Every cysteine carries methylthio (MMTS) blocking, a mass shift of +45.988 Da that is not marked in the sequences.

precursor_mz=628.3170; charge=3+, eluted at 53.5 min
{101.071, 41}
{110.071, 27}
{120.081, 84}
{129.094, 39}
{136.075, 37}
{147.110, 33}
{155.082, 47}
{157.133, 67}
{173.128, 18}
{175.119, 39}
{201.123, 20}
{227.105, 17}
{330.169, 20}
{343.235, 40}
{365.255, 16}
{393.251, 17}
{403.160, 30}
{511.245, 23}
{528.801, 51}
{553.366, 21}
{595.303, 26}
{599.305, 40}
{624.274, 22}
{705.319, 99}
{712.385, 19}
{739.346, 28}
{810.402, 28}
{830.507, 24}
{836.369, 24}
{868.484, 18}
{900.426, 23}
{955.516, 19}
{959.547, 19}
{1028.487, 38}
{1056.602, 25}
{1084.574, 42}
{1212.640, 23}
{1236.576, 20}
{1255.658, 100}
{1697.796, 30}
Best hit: AIDFSHQGPAFITWHR, very likely
Modifications: none
Molecular formula: C88H123N25O22
Error: +0.9 ppm
Matched intensity: 28%
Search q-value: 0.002
Neutral mass: 1881.929 Da
Annotation: [(101.071, "Q immonium"), (110.071, "H immonium"), (120.081, "F immonium"), (157.133, "a2"), (175.119, "y1"), (599.305, "y4"), (712.385, "y5"), (1084.574, "y9"), (1212.640, "y10")]

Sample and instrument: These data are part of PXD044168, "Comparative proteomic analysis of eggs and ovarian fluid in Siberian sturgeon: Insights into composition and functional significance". Species sampled: Acipenser baerii. Comparative proteomic study of eggs and ovarian fluid collected from the same five hormonally stimulated Siberian sturgeon females in the spawning season. The aim was to characterise the protein composition of both materials and identify differentially abundant proteins and their functions. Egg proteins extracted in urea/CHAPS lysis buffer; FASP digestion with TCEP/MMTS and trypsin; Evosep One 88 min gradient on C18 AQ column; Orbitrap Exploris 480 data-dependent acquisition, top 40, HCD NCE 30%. The digest was prepared with trypsin. The mass spectrometer was Orbitrap Exploris 480.